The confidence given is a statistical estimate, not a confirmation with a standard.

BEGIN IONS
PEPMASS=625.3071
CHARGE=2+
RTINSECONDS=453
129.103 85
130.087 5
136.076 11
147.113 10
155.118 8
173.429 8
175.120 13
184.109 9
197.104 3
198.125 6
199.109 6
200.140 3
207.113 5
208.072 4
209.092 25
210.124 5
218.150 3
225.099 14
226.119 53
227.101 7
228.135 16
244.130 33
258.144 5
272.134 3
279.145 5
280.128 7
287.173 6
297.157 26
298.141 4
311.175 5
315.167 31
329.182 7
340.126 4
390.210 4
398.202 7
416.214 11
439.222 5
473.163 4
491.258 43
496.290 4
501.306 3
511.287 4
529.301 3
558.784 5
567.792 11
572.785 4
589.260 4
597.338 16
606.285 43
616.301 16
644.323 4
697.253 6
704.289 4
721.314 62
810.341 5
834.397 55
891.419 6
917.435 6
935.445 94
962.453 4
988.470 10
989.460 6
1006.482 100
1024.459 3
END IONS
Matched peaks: 175.120 y1, 390.210 y3, 491.258 y4, 606.285 y5, 721.314 y6, 834.397 y7, 935.445 y8, 1006.482 y9, 567.792 y10(2+), 244.130 b2, 315.167 b3, 416.214 b4, 529.301 b5, 644.323 b6, 272.134 y2-NH3, 589.260 y5-NH3, 704.289 y6-NH3, 917.435 y8-H2O, 988.470 y9-H2O, 989.460 y9-NH3, 558.784 y10-H2O(2+), 226.119 b2-H2O, 227.101 b2-NH3, 297.157 b3-H2O, 298.141 b3-NH3, 398.202 b4-H2O, 511.287 b5-H2O, 287.173 a3, 501.306 a5, 616.301 prec-H2O(2+), 200.140 int KA
Peptide call: DKATLDDTTNR
Match confidence: 0.99
Alternative assignments: -
Calculated mass: 1248.5946 Da
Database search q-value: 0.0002
Precursor neutral mass: 1248.600 Da

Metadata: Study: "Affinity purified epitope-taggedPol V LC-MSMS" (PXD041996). The specimen is from Arabidopsis thaliana. Experimental condition: strain: T87 cell line; material: cultured cells; genotype: stably expressing 3xFLAG-10xHis-NRPE1 and GFP; extract: anti-FLAG affinity purified Pol V complex; medium: JPL3 medium. Proteolysis: trypsin. Tandem mass spectra were obtained on Q Exactive by means of HCD fragmentation.